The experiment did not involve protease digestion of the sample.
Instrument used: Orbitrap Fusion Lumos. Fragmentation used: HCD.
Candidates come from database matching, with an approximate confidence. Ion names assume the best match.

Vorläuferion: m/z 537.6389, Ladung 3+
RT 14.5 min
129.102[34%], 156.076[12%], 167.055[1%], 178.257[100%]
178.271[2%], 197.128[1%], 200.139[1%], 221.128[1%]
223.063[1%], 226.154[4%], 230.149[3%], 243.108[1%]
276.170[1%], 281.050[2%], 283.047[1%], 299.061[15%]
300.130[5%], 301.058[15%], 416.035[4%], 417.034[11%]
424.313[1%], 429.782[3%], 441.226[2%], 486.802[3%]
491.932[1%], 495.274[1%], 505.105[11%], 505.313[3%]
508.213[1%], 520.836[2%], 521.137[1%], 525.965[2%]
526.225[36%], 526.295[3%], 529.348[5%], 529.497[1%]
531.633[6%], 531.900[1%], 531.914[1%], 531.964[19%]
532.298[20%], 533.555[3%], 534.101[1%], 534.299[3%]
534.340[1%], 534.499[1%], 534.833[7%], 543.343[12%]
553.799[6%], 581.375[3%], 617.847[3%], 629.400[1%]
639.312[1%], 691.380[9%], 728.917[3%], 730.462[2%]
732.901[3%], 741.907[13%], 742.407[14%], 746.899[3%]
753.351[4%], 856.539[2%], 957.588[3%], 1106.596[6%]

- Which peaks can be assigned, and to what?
  156.076 (y_1 +H), 243.108 (y_2 +S), 300.130 (y_3 +G), 526.225 (y_5 +PE), 639.312 (y_6 +I), 753.351 (y_7 +N), 441.226 (y_8²⁺ +K), 1106.596 (y_10 +PK), 553.799 (y_10²⁺), 617.847 (y_11²⁺ +K), 691.380 (y_12²⁺ +F), 741.907 (y_13²⁺ +T), 230.149 (b_2 +KT), 505.313 (b_4 +FK), 730.462 (b_6 +PK), 429.782 (b_7²⁺ +K), 486.802 (b_8²⁺ +N), 543.343 (b_9²⁺ +I), 508.213 (y_5-H2O), 732.901 (y_13-H2O²⁺), 534.340 (b_9-H2O²⁺), 534.833 (b_9-NH3²⁺), 531.633 (parent-H2O³⁺), 531.964 (parent-NH3³⁺), 581.375 (internal-PKKNI), 532.298 (parent-NH3³⁺ isotope), 742.407 (y_13²⁺ isotope)

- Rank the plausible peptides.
  KTFKPKKNIPEGSH [firm]

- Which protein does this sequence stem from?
  MOB kinase activator 1A (MOB1A, Q9H8S9), residues 11 to 24; the same sequence is also encoded elsewhere (other genes: 1).

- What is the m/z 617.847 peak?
  m/z 617.847, ion y_11²⁺, the last 11 residues (KPKKNIPEGSH), charge 2+.

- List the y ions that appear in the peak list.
  y1, y2, y3, y5, y6, y7, y8, y10, y11, y12 and y13.

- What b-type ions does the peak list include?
  b2, b4, b6, b7, b8 and b9.